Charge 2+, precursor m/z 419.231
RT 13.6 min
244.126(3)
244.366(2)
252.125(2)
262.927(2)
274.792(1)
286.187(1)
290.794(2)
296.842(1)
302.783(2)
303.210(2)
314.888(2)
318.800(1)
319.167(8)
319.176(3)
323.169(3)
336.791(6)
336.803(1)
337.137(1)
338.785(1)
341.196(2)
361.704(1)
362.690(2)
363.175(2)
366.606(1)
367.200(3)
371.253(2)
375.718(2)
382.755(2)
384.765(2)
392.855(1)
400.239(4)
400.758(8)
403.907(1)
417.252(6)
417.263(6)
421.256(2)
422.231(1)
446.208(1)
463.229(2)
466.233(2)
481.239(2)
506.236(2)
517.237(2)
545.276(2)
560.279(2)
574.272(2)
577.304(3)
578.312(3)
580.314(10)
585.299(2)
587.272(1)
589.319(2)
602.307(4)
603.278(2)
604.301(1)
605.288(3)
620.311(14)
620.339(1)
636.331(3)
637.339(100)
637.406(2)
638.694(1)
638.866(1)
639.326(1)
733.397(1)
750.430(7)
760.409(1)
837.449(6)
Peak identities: 303.210 y2+ +KR | 417.252 y3+ +N | 580.314 y4+ +Y | 637.339 y5+ +G | 319.176 y5++ | 750.430 y6+ +L | 375.718 y6++ | 286.187 y2-NH3+ | 620.311 y5-NH3+ | 733.397 y6-NH3+ | 367.200 y6-NH3++ | 517.237 b5-H2O+ | 323.169 b6-H2O++ | 837.449 p+ | 463.229 internal-GYNK
Peptide: SLGYNKR
Confidence in the match: confident, 98%
Alternatives: -
Mods: none; Calculated monoisotopic mass: 836.4505 Da; Share of listed intensity explained: 57%; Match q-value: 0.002; Species: Caulobacter vibrioides; Precursor neutral mass: 836.447 Da; Cleavage: one end was not made by the enzyme; Stretches of unproven order: K6-R7

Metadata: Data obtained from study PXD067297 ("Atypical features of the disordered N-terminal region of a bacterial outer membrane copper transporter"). The sample derives from Caulobacter vibrioides NA1000. Conditions of this sample: strain: NA1000; medium: PYE. The digesting enzyme was trypsin. MS/MS acquired on timsTOF Pro.